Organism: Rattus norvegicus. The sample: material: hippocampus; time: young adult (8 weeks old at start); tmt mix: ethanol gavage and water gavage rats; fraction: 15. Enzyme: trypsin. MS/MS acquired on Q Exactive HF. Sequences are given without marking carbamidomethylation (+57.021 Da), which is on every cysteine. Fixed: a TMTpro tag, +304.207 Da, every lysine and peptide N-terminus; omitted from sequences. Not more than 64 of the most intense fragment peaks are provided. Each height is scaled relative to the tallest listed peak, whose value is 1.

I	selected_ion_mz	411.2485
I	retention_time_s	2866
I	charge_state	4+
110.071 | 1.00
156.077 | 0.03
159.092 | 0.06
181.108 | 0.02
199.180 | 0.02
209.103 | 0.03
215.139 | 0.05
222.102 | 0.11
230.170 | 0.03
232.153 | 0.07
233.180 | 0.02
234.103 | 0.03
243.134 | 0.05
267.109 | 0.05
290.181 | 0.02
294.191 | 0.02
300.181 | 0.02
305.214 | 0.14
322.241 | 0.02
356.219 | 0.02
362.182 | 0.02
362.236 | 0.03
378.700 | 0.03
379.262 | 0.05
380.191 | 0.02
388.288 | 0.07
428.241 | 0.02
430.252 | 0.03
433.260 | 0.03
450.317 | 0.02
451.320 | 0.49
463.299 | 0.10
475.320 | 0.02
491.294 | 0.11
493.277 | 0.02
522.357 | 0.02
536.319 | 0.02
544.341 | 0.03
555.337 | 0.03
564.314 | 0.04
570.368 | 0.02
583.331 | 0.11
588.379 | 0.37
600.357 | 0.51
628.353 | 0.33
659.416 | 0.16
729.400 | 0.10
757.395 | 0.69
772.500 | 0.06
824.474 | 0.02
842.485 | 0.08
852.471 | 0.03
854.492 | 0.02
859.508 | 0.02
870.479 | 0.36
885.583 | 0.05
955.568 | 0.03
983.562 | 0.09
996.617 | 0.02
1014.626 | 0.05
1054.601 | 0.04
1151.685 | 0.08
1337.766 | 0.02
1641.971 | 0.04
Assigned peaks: y(1) +K 451.320 | y(2) +H 588.379 | y(3) +A 659.416 | y(4) +L 772.500 | y(5) +L 885.583 | y(6) +E 1014.626 | y(7) +H 1151.685 | b(1) +W 491.294 | b(2) +H 628.353 | b(3) +E 757.395 | b(4) +L 870.479 | b(5) +L 983.562 | b(6) +A 1054.601 | y(2)-H2O 570.368 | y(6)-H2O 996.617 | b(4)-H2O 852.471 | a(1) 463.299 | a(2) 600.357 | a(3) 729.400 | a(4) 842.485 | a(5) 955.568 | precursor 1641.971 | int(AH-CO) 181.108 | int(AH) 209.103 | int(EL-CO) 215.139 | int(EL) 243.134 | int(HE) 267.109 | int(ELL) 356.219 | int(HEL-H2O) 362.182 | int(HEL) 380.191 | int(HELL) 493.277 | imm(H) 110.071 | imm(W) 159.092 | tag ion 305.214
Best candidate: WHELLAHK, firm
Modified residues: only the fixed ones
Chemical formula: C65[13C]14H122N16[15N]4O17
Mass error: +0.1 ppm
Share of listed intensity explained: 84%
Backbone bonds with an ion: 7 of 7
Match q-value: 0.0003
Protein match: Acid ceramidase (Asah1, Q6P7S1)
Protein positions: 61-68
Protein's organism: Rattus norvegicus
Order taken from the database: none